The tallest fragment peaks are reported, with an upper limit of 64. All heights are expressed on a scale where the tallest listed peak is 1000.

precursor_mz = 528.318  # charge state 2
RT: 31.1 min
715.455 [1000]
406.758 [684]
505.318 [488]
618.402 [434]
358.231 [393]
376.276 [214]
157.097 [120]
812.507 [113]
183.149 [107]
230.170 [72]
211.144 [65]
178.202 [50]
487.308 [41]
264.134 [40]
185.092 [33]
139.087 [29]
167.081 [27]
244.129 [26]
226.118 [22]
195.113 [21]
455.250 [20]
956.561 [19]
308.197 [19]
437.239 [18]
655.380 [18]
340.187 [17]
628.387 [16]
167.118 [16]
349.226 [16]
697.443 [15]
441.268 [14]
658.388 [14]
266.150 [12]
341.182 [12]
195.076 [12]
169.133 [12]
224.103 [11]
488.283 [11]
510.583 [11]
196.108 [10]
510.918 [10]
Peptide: VGSPPLEK[TMT6plex]
Match confidence: 0.99
Mods: a TMT 6/10/11-plex tag on K8
Bond coverage: 7 of 7
Observed mass: 1054.621 Da
Residues the ladder does not order: none
Annotation: {"y1": 376.276, "y2": 505.318, "y3": 618.402, "y4": 715.455, "y4(2+)": 358.231, "y5": 812.507, "y5(2+)": 406.758, "y7": 956.561, "b2": 157.097, "b3": 244.129, "b4": 341.182, "y2-H2O": 487.308, "y4-H2O": 697.443, "y4-H2O(2+)": 349.226, "y6-H2O(2+)": 441.268, "b2-H2O": 139.087, "b3-H2O": 226.118, "int SP-H2O": 167.081, "int PP-CO": 167.118, "int PL-CO": 183.149, "int SP": 185.092, "int PP": 195.113, "int PL": 211.144, "int PPL": 308.197, "int PLE": 340.187, "int PPLE": 437.239, "whole tag": 230.170}

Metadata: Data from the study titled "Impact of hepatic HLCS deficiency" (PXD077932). The sample comes from Mus musculus. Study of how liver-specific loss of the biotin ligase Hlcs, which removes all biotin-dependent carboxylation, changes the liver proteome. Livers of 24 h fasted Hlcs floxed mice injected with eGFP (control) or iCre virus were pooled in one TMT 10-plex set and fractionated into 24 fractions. Sample details: run type: fraction series; material: liver; genotype: Hlcs floxed; time: 24 h fasted; tmt mix: eGFP-injected control and iCre-injected Hlcs liver knockout; fraction: 22. Cleaved with trypsin. Acquired on Orbitrap Fusion Lumos with HCD.